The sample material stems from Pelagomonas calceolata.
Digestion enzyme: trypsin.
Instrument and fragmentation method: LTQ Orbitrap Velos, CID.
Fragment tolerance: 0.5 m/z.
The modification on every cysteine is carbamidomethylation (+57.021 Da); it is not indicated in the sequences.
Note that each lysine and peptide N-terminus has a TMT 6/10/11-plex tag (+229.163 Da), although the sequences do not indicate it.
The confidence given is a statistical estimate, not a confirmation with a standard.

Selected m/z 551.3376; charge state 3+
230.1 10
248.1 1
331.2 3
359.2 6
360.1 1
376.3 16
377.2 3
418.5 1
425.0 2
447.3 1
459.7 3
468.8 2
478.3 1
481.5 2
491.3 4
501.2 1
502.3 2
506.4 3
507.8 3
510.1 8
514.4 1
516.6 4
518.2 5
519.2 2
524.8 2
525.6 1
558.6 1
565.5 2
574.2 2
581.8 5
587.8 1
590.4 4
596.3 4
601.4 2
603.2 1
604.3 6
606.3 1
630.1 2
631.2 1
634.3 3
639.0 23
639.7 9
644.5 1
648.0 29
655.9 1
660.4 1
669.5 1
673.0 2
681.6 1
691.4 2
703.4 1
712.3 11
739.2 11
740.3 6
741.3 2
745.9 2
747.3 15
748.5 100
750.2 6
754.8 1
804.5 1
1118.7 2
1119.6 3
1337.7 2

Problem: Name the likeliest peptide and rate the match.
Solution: EFQGLKDK (prob. 0.99)

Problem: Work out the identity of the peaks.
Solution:
- 331.2: a1+
- 376.3: y1+
- 377.2: y1+ 13C
- 481.5: y4++
- 491.3: y2+
- 506.4: b2+
- 510.1: y5++
- 574.2: y6++
- 634.3: b3+
- 639.0: b7++
- 691.4: b4+
- 804.5: b5+

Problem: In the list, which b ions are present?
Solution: b2, b3, b4, b5 and b7.

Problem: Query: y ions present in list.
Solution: y1, y2, y4, y5 and y6.

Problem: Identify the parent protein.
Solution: Coatomer subunit gamma (PECAL_3P18760, A0A8J2SPQ4), residues 22 to 29 (not unique: other genes encoding it, 2).

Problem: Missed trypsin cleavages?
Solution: 1 in total, after K6.